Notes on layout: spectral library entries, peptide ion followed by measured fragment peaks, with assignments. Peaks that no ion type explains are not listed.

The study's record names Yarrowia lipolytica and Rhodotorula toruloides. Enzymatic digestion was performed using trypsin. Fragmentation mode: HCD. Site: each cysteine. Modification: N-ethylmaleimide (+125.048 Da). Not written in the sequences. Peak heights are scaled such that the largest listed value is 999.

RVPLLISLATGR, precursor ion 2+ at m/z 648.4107
157.108 249 y1-18
158.093 130 y1-17
159.076 67 internal TG
169.133 80 internal VP-28
175.118 245 y1
197.128 65 internal VP
215.114 84 y2-17
228.181 153 a2
239.151 70 b2-17
256.176 180 b2
316.159 115 y3-17
520.827 143 y10^2
604.332 103 y6
639.411 248 precursor-18^2
639.898 999 precursor-17^2
692.483 73 b6
779.511 79 b7
830.508 80 y8
963.632 165 b9
1040.641 732 y10
1121.705 152 b11
1139.710 416 y11
ID confidence: 99%